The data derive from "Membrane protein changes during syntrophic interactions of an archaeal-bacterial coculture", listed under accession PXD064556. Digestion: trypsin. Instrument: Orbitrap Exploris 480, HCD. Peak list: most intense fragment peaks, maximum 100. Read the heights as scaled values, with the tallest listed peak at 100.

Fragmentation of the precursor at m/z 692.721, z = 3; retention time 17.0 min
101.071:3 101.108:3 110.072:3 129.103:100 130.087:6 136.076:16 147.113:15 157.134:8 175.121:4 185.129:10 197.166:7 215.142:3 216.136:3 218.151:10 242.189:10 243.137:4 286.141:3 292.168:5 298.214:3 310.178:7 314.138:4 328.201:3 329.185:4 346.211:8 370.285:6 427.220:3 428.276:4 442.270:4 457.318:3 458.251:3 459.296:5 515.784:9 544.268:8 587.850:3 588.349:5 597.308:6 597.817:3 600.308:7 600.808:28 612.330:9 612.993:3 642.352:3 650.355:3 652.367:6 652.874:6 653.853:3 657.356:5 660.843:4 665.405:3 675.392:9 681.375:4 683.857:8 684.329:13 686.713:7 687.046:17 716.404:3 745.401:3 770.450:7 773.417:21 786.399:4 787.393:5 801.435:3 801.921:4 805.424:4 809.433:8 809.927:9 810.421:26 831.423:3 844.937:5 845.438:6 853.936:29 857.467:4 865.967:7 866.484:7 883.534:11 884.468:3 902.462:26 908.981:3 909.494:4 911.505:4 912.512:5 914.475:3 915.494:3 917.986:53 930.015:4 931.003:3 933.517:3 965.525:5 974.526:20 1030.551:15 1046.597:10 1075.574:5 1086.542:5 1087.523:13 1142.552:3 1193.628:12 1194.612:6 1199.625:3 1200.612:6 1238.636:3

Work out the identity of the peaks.
101.071  imm(Q)
101.108  a1
129.103  y1-H2O
130.087  y1-NH3
136.076  imm(Y)
147.113  y1
215.142  EI-CO internal
216.136  KS internal
218.151  y2
242.189  b2
243.137  EI internal
292.168  YK internal
314.138  PSE internal
328.201  y3-H2O
329.185  y3-NH3
346.211  y3
370.285  b3
427.220  PSEI internal
442.270  b8(2+)
457.318  b4
459.296  y4
515.784  y9(2+)
587.850  b10(2+)
588.349  y5
597.308  y10(2+)
612.330  y16(3+)
652.367  b11(2+)
652.874  b11(2+) 13C
653.853  y11(2+)
686.713  precursor-H2O(3+)
687.046  precursor-NH3(3+)
716.404  y6
770.450  b7
773.417  y7
801.921  y14-NH3(2+)
809.433  b14(2+)
810.421  y14(2+)
844.937  y15-H2O(2+)
845.438  y15-NH3(2+)
853.936  y15(2+)
857.467  b15-NH3(2+)
865.967  b15(2+)
883.534  b8
884.468  y8-H2O
902.462  y8
908.981  y16-H2O(2+)
917.986  y16(2+)
930.015  b16(2+)
965.525  b17(2+)
974.526  y17(2+)
1030.551  y9
1046.597  b9
1193.628  y10

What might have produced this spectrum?
KIKSPSEIYKEGQEIQAK (high)